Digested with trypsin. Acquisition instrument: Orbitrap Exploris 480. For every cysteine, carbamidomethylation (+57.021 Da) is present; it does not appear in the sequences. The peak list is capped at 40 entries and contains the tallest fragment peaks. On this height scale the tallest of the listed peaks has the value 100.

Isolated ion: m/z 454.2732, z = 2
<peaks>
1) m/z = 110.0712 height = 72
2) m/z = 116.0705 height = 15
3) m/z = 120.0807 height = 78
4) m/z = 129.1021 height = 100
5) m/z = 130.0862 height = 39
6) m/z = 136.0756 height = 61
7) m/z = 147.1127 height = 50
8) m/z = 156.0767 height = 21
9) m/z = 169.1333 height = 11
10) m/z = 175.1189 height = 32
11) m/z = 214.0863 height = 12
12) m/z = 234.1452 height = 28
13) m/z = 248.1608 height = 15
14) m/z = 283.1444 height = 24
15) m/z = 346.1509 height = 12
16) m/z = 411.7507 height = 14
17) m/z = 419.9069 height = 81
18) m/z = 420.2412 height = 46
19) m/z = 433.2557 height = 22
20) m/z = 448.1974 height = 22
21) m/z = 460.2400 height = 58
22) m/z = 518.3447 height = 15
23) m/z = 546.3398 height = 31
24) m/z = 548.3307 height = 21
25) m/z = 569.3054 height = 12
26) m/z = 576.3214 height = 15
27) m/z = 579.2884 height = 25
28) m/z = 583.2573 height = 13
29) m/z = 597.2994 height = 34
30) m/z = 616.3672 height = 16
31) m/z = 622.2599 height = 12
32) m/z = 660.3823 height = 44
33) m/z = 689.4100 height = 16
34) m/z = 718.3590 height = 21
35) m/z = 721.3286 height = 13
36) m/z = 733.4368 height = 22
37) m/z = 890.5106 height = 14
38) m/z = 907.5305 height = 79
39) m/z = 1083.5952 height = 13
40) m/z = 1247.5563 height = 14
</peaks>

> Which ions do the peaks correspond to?
129.10 [y1-H2O]; 130.09 [y1-NH3]; 136.08 [Imm-Y]; 147.11 [y1]; 248.16 [y2]; 433.26 [b3]; 518.34 [a4]; 546.34 [b4]; 660.38 [b5]; 907.53 [parent]

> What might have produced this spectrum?
RYIINTK, high